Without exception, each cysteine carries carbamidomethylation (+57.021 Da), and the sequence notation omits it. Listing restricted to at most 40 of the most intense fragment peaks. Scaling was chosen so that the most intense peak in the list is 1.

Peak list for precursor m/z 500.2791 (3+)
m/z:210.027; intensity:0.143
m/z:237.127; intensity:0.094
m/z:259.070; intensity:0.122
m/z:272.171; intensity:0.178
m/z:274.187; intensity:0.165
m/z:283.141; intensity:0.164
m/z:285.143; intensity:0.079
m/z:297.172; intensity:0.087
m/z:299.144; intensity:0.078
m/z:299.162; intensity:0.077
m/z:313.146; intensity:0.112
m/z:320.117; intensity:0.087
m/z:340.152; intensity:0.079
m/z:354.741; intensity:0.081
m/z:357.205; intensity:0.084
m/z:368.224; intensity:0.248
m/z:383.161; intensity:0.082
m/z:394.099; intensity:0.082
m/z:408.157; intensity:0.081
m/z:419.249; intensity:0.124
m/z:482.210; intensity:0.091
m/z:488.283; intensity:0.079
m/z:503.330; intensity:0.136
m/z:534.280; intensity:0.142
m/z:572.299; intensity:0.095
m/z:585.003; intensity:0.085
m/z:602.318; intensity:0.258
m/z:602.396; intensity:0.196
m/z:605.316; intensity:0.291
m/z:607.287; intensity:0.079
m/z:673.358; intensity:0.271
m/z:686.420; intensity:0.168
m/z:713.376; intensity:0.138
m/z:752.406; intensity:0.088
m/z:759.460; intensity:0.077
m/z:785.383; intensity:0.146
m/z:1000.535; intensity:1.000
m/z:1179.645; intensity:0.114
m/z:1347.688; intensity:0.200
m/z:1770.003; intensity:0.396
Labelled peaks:
y_2 +VR	274.187
y_4 +VD	488.283
y_5 +N	602.318
y_6 +A	673.358
b_7	713.376
ID: DKDAVLAIANVDVR
Match confidence: 90%
Other possibilities: none in contention
Modifications: none
Formula: C64H111N19O22
Monoisotopic mass: 1497.8151 Da
Share of listed intensity explained: 14%
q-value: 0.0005
Organism: Saccharomyces cerevisiae
Neutral mass: 1497.815 Da

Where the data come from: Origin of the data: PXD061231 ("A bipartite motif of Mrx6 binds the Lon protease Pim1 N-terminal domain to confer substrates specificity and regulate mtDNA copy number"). The sample was sourced from Saccharomyces cerevisiae. Sample conditions: material: mitochondria. Digestion: trypsin. MS/MS acquired on impact II. Fragments with a clear isotope pattern were recalculated as singly charged ions.